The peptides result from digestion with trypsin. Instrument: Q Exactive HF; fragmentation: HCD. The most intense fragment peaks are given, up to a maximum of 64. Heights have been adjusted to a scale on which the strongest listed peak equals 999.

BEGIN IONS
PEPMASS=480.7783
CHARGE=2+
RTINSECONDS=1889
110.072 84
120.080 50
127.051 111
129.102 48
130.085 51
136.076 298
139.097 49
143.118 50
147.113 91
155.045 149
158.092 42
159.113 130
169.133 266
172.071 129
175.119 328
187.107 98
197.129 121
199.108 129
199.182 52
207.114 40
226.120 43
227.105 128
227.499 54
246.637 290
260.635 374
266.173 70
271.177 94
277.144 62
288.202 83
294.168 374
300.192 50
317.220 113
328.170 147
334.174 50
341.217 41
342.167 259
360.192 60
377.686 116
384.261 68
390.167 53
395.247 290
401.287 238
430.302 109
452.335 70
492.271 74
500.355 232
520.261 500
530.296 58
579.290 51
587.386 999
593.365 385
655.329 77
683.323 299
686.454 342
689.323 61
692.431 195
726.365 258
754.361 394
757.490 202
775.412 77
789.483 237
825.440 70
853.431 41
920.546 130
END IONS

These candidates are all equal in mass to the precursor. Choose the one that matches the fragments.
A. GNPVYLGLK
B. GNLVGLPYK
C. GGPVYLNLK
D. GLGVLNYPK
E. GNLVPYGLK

GNPVYLGLK, option A. Totals of matched b and y ions: 8 for A, 4 for B, 1 for C, 1 for D and 5 for E.

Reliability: 99%
Fragment ions: 129.102 y1-H2O | 130.085 y1-NH3 | 136.076 immonium Y | 147.113 y1 | 155.045 b2-NH3 | 172.071 b2 | 300.192 y3-NH3 | 317.220 y3 | 334.174 int(YLG) | 360.192 int(PVY) | 395.247 y7^2 | 430.302 y4 | 530.296 int(PVYLG) | 593.365 y5 | 692.431 y6 | 789.483 y7
Probable co-eluting peptide: RHPEYAVSVLLR (3+), giving 175.119 y1 | 288.202 y2 | 294.168 b2 | 401.287 y3 | 500.355 y4 | 520.261 b4 | 587.386 y5 | 683.323 b5 | 686.454 y6 | 754.361 b6 | 757.490 y7 | 853.431 b7